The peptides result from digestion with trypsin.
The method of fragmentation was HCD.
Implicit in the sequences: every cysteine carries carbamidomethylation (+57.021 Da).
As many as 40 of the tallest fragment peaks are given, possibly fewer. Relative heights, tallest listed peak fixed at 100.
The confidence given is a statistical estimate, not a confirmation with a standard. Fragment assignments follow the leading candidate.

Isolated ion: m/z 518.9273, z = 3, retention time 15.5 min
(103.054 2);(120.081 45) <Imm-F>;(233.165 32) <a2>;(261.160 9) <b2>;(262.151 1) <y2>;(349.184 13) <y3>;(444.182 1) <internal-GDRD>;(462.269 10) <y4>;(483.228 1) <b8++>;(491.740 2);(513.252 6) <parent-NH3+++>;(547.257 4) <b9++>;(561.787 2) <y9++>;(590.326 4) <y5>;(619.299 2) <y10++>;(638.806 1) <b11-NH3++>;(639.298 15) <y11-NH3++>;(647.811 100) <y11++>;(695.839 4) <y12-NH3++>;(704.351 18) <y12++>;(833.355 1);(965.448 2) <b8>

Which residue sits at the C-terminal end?
Arginine, written R.

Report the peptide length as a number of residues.
It contains 13 residues.

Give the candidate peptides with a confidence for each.
FLGDRDFNQLSSR
Match confidence: 0.99

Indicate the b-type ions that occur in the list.
b2, b8 and b9.

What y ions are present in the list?
y2, y3, y4, y5, y9, y10, y11 and y12.

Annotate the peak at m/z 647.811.
The peak at m/z 647.811 is the ion y11++, which here means the last 11 residues (GDRDFNQLSSR), charge 2+.